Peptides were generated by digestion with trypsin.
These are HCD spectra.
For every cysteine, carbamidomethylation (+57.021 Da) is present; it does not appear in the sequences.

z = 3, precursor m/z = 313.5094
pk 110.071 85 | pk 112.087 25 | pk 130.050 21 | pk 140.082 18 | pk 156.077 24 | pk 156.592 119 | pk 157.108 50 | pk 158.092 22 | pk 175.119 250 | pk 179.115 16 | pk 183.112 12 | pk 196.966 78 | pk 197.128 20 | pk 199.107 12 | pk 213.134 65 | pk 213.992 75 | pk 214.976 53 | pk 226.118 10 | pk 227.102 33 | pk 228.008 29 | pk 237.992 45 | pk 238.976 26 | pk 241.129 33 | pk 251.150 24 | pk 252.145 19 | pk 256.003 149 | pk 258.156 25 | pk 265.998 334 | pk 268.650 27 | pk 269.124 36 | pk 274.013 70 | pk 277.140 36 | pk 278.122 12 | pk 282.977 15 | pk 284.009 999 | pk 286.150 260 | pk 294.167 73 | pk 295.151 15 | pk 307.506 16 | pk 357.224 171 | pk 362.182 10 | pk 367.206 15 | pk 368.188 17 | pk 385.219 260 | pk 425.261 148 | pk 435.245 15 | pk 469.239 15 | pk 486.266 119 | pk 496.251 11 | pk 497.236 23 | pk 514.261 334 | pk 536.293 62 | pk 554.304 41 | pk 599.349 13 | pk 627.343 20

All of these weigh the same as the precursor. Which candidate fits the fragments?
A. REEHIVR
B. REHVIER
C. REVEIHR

The peptide is REVEIHR (C). Matched b and y ions per candidate: 2 for A, 2 for B and 9 for C.

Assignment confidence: high, 99%
Peak labels: b4 (514.261) | b3 (385.219) | b2 (286.150) | y1 (175.119) | a3 (357.224) | y3 (425.261) | a4 (486.266) | y2++ (156.592) | immonium H (110.071) | y2-H2O (294.167) | y3++ (213.134) | y4-H2O (536.293) | y1-H2O (157.108) | y4 (554.304) | b2-NH3 (269.124) | y4-H2O++ (268.650) | immonium R-NH3 (112.087) | a2 (258.156) | int(IH) (251.150) | b4-NH3 (497.236) | y1-NH3 (158.092) | b5 (627.343) | b3-NH3 (368.188) | parent-H2O+++ (307.506) | y2-NH3 (295.151) | b3-H2O (367.206) | a5 (599.349) | b4-H2O (496.251)